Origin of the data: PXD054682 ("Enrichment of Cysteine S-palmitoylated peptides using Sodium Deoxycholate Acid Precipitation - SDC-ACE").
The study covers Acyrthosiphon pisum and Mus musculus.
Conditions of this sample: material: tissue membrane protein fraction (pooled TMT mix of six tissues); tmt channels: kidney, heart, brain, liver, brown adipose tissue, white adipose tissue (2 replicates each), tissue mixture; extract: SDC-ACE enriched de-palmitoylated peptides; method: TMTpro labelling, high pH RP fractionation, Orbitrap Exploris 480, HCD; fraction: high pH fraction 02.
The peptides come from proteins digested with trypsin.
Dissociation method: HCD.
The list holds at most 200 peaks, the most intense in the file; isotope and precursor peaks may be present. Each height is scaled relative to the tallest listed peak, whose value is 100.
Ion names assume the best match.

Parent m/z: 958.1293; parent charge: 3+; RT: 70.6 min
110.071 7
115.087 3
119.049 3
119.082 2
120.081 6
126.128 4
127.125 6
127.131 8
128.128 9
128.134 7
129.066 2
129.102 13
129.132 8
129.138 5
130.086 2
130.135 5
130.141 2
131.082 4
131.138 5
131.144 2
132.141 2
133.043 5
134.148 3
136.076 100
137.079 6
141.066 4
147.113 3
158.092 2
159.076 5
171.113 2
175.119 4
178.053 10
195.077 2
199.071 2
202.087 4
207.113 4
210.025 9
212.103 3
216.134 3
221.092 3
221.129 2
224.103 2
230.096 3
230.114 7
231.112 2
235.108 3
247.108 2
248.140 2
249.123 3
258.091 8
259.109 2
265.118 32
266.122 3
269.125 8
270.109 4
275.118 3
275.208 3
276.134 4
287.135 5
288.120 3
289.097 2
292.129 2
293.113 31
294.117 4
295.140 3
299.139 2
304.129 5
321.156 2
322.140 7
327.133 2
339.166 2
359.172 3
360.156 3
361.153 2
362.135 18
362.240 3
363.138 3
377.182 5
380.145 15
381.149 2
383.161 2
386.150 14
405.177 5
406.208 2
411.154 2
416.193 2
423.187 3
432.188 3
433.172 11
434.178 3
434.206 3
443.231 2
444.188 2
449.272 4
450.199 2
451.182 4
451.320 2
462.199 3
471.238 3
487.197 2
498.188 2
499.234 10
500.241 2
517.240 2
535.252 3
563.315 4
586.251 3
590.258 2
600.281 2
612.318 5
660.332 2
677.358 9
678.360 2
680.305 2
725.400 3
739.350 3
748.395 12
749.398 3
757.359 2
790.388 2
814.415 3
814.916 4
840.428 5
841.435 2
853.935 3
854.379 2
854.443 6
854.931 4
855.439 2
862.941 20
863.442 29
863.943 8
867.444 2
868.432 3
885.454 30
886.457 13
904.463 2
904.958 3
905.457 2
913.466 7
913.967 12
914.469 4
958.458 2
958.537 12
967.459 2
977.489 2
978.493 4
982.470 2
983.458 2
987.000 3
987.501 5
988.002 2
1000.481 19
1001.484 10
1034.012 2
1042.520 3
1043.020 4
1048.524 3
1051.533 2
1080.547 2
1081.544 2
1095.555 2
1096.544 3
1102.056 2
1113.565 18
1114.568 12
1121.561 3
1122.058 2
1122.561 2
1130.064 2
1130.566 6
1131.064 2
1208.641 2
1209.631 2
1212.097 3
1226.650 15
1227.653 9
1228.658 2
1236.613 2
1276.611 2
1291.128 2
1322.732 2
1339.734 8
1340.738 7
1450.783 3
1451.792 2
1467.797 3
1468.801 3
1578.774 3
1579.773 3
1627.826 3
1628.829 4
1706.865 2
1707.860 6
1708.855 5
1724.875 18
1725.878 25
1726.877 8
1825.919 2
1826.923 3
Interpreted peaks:
m/z 147.113: y(1) +K
m/z 275.208: y(2) +K
m/z 362.240: y(3) +S
m/z 449.272: y(4) +S
m/z 563.315: y(5) +N
m/z 677.358: y(6) +N
m/z 748.395: y(7) +A
m/z 885.454: y(8) +H
m/z 443.231: y(8)^2
m/z 1000.481: y(9) +D
m/z 1113.565: y(10) +L
m/z 1226.650: y(11) +L
m/z 1339.734: y(12) +L
m/z 1467.797: y(13) +Q
m/z 1627.826: y(14) +C(cam)
m/z 814.415: y(14)^2
m/z 1724.875: y(15) +P
m/z 862.941: y(15)^2
m/z 1825.919: y(16) +T
m/z 913.466: y(16)^2
m/z 987.000: y(17)^2 +F
m/z 1130.064: y(20)^2 +GTQ
m/z 293.113: b(2) +YE
m/z 380.145: b(3) +S
m/z 451.182: b(4) +A
m/z 129.102: y(1)-H2O
m/z 130.086: y(1)-NH3
m/z 216.134: y(4)-H2O^2
m/z 660.332: y(6)-NH3
m/z 867.444: y(8)-H2O
m/z 868.432: y(8)-NH3
m/z 982.470: y(9)-H2O
m/z 983.458: y(9)-NH3
m/z 1095.555: y(10)-H2O
m/z 1096.544: y(10)-NH3
m/z 1208.641: y(11)-H2O
m/z 1209.631: y(11)-NH3
m/z 725.400: y(13)-H2O^2
m/z 1706.865: y(15)-H2O
m/z 1707.860: y(15)-NH3
m/z 853.935: y(15)-H2O^2
m/z 904.463: y(16)-H2O^2
m/z 904.958: y(16)-NH3^2
m/z 978.493: y(17)-NH3^2
m/z 1042.520: y(18)-NH3^2
m/z 1121.561: y(20)-NH3^2
m/z 362.135: b(3)-H2O
m/z 433.172: b(4)-H2O
m/z 265.118: a(2)
m/z 423.187: a(4)
m/z 131.082: internal SA-CO
m/z 141.066: internal SA-H2O
m/z 159.076: internal SA
m/z 207.113: internal AY-CO
m/z 212.103: internal TQ-H2O
m/z 221.092: internal YG
m/z 221.129: internal FT-CO
m/z 230.096: internal PC(cam)-CO
m/z 230.114: internal TQ
m/z 231.112: internal FT-H2O
m/z 235.108: internal AY
m/z 248.140: internal QF-CO
m/z 249.123: internal FT
m/z 258.091: internal PC(cam)
m/z 269.125: internal GTQ-H2O
m/z 270.109: internal ESA-H2O
m/z 276.134: internal QF
m/z 287.135: internal GTQ
m/z 288.120: internal ESA
m/z 289.097: internal C(cam)Q
m/z 292.129: internal AYG
m/z 304.129: internal SAY-H2O
m/z 322.140: internal SAY
m/z 359.172: internal TQF-H2O
m/z 377.182: internal TQF
m/z 386.150: internal PC(cam)Q
m/z 434.206: internal GTQF
m/z 450.199: internal YGTQ
m/z 487.197: internal TPC(cam)Q
m/z 499.234: internal PC(cam)QL
m/z 612.318: internal PC(cam)QLL
m/z 110.071: imm. H
m/z 120.081: imm. F
m/z 133.043: imm. C(cam)
m/z 136.076: imm. Y
m/z 137.079: imm. Y+i
m/z 266.122: a(2)+i
m/z 294.117: b(2)+i
m/z 363.138: b(3)-H2O+i
m/z 381.149: b(3)+i
m/z 434.178: b(4)-H2O+i
m/z 500.241: internal PC(cam)QL+i
m/z 678.360: y(6)+i
m/z 749.398: y(7)+i
m/z 814.916: y(14)^2+i
m/z 863.442: y(15)^2+i
m/z 863.943: y(15)^2+2i
m/z 886.457: y(8)+i
m/z 905.457: y(16)-NH3^2+i
m/z 913.967: y(16)^2+i
m/z 914.469: y(16)^2+2i
m/z 987.501: y(17)^2+i
m/z 988.002: y(17)^2+2i
m/z 1001.484: y(9)+i
m/z 1043.020: y(18)-NH3^2+i
m/z 1114.568: y(10)+i
m/z 1122.058: y(20)-NH3^2+i
m/z 1122.561: y(20)-NH3^2+2i
m/z 1227.653: y(11)+i
m/z 1228.658: y(11)+2i
m/z 1340.738: y(12)+i
m/z 1468.801: y(13)+i
m/z 1628.829: y(14)+i
m/z 1708.855: y(15)-NH3+i
m/z 1725.878: y(15)+i
m/z 1726.877: y(15)+2i
m/z 1826.923: y(16)+i
Potential peptides:
  YESAYGTQFTPC(cam)QLLLDHANNSSKK [99%]
Modified residues: carbamidomethylation on C12
Error: +5.7 ppm
Protein: Trifunctional enzyme subunit alpha, mitochondrial (Hadha, Q8BMS1)
Location: 736-760
Measured neutral mass: 2871.366 Da
Order not fixed by the main ion series: Y1-E2, G6-Q8